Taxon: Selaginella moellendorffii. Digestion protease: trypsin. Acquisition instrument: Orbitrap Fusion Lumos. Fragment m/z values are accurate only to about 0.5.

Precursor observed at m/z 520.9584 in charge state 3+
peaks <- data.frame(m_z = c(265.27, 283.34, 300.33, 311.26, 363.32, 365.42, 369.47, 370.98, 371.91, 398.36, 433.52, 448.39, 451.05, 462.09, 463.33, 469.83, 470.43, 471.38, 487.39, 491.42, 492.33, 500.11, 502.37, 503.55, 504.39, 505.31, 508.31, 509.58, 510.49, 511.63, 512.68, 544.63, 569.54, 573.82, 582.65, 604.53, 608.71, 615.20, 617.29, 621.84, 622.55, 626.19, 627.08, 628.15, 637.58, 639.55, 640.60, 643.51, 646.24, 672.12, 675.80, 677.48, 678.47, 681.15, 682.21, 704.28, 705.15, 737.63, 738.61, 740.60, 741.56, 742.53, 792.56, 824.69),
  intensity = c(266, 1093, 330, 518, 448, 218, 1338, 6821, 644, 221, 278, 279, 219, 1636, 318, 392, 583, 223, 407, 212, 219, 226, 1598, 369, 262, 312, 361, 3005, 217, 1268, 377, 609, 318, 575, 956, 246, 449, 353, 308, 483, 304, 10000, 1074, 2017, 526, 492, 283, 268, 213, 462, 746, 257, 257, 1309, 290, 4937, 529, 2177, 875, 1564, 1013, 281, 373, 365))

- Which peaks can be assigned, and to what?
  626.19 [y12++], 704.28 [y14++], 737.63 [y7], 462.09 [y9++], 502.37 [y15+++], 369.47 [y7++], 283.34 [a4 or y8-H2O+++], 582.65 [y11++], 738.61 [y7 13C], 470.43 [y4], 311.26 [b4], 639.55 [b7], 824.69 [b9], 569.54 [y5], 471.38 [y4 13C], 398.36 [b5]

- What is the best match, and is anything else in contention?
  GPGVSQIGKPAVHSAR
Chance of being right: 0.99

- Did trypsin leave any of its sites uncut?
  It has none.